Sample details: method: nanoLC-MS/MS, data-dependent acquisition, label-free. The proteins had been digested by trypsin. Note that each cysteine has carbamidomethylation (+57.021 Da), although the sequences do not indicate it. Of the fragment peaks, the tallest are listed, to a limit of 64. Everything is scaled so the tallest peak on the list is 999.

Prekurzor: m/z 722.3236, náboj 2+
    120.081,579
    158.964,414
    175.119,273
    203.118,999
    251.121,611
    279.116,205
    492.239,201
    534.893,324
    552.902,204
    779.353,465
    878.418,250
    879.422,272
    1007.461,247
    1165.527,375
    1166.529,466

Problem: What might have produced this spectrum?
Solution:
* FMGTEVSAESTER - 0.99

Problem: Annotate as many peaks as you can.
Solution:
m/z 120.08: imm(F)
m/z 175.12: y1
m/z 251.12: a2
m/z 279.12: b2
m/z 492.24: y4
m/z 779.35: y7
m/z 878.42: y8
m/z 879.42: y8 13C
m/z 1007.46: y9
m/z 1165.53: y11
m/z 1166.53: y11 13C

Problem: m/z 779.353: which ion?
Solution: The peak at m/z 779.353 is assigned to y7, which represents the last 7 residues (SAESTER), charge 1+.

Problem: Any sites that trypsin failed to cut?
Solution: Zero missed sites.

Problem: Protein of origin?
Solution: Amino acid transporter heavy chain SLC3A1 (Slc3a1, Q64319), residues 377 to 389.